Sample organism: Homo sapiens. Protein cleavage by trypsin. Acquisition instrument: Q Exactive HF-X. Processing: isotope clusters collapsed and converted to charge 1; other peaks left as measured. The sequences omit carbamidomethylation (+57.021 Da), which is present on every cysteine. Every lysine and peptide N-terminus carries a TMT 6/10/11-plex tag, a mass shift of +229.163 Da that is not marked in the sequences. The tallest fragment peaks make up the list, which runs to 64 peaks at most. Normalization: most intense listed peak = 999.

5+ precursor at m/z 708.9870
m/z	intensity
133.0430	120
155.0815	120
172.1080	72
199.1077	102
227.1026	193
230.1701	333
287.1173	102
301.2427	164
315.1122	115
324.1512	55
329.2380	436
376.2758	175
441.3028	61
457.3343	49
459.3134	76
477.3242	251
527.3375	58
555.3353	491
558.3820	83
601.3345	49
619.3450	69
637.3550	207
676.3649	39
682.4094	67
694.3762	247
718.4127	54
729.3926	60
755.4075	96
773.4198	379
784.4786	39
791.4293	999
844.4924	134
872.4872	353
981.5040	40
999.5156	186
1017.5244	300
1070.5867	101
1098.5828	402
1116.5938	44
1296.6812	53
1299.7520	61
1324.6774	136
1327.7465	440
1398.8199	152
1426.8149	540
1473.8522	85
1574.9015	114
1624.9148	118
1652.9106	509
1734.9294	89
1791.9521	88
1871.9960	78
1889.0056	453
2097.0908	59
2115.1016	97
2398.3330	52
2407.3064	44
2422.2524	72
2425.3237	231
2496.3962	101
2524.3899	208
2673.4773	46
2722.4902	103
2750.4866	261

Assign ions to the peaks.
376.28 = y1+, 477.32 = y2+, 637.36 = y3+, 694.38 = y4+, 791.43 = y5+, 1017.52 = y7+, 1116.59 = y8+, 1473.85 = y9+, 1574.90 = y10+, 1734.93 = y11+, 1791.95 = y12+, 1889.01 = y13+, 2115.10 = y15+, 329.24 = b1+, 555.34 = b3+, 1327.75 = b8+, 1426.81 = b9+, 1652.91 = b11+, 2425.32 = b16+, 2524.39 = b17+, 2750.49 = b19+, 459.31 = y2-H2O+, 619.35 = y3-H2O+, 676.36 = y4-H2O+, 773.42 = y5-H2O+, 999.52 = y7-H2O+, 1098.58 = y8-H2O+, 2097.09 = y15-H2O+, 2407.31 = b16-H2O+, 301.24 = a1+, 527.34 = a3+, 1299.75 = a8+, 1398.82 = a9+, 1624.91 = a11+, 2496.40 = a17+, 2722.49 = a19+, 155.08 = internal PG, 199.11 = internal PE-CO, 227.10 = internal PE, 315.11 = internal PGC, 457.33 = internal KV, 558.38 = internal TKV, 718.41 = internal CTKV, 872.49 = internal PGCTKV, 133.04 = imm(C(cam)), 230.17 = tag ion

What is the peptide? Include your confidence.
  VPEPGCTKVPEPGCTKVPEPGCTK (0.99)

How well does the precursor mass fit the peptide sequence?
Calculated m/z 708.9865 implies an error of +0.7 ppm.

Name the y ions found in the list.
y1, y2, y3, y4, y5, y7, y8, y9, y10, y11, y12, y13 and y15.